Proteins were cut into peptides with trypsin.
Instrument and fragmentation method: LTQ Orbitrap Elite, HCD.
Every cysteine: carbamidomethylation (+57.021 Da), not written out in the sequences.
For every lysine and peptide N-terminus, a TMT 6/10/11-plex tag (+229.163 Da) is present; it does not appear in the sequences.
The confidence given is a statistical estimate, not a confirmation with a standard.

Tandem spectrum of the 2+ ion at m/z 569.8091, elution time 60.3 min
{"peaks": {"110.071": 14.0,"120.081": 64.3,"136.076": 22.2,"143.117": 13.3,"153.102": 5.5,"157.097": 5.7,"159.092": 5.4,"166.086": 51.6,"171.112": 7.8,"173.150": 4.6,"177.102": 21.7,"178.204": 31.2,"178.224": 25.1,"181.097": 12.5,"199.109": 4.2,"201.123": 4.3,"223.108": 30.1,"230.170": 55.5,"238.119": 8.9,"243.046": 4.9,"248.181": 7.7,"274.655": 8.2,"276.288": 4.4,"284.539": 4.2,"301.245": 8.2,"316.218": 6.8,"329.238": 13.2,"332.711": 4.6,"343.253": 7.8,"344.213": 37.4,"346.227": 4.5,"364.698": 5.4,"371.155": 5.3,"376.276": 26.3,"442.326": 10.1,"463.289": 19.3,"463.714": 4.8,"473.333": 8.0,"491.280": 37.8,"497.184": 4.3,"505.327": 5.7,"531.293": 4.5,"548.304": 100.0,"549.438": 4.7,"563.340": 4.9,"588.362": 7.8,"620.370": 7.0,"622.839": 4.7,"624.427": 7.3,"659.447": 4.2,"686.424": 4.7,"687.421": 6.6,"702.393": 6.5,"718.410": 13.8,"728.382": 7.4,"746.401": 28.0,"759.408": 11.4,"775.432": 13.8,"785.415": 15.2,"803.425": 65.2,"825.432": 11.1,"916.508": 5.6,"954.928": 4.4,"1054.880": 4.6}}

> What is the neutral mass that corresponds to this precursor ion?
Neutral mass: 1137.604 Da; formula: (m/z − 1.00728) × 2.

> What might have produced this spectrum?
- NFGPTGIGF: secure

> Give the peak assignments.
immonium F 120.081, int(GI-CO) 143.117, y1 166.086, int(GI) 171.112, int(PT-H2O) 181.097, int(PT) 199.109, y2 223.108, intact tag 230.170, a1 316.218, b1 344.213, a2 463.289, b2 491.280, b3 548.304, a5 718.410, b5 746.401, a6 775.432, b6-H2O 785.415, b6 803.425, b7 916.508